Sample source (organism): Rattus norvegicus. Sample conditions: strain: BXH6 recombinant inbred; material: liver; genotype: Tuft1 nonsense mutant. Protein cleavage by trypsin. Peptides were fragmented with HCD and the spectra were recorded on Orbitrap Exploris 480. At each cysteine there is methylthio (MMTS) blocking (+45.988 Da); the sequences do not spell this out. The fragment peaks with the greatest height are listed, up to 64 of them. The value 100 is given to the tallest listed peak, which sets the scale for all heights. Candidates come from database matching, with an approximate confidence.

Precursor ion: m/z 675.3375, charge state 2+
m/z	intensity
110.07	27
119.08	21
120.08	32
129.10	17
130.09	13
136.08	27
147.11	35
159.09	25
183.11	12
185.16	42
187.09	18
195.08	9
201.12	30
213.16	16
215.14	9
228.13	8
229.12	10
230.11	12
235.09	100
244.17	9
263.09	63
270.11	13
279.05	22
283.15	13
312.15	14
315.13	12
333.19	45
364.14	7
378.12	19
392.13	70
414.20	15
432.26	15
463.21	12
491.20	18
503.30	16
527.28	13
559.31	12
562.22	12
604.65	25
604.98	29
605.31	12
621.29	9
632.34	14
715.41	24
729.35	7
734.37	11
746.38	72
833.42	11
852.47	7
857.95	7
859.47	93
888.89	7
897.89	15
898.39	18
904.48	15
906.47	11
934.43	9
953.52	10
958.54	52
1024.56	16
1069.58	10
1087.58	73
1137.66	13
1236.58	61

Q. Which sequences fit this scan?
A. ICEVINEAVWK
P(correct): 0.99
Alternative assignments: none

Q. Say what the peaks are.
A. 129.10 = y1-H2O | 130.09 = y1-NH3 | 147.11 = y1 | 159.09 = Imm-W | 201.12 = int(EV-CO) | 228.13 = int(IN) | 229.12 = int(EV) | 235.09 = a2 | 263.09 = b2 | 279.05 = int(CE) | 315.13 = int(NEA) | 333.19 = y2 | 364.14 = a3 | 378.12 = int(CEV) | 392.13 = b3 | 414.20 = int(NEAV) | 432.26 = y3 | 463.21 = a4 | 491.20 = b4 | 503.30 = y4 | 632.34 = y5 | 729.35 = y6-NH3 | 746.38 = y6 | 859.47 = y7 | 958.54 = y8 | 1069.58 = y9-H2O | 1087.58 = y9 | 1236.58 = y10
Looks chimeric with: VLPGDYEILATHPTWALK (3+, m/z 675.37): 213.16 = b2 | 715.41 = y6 | 852.47 = y7 | 953.52 = y8 | 1024.56 = y9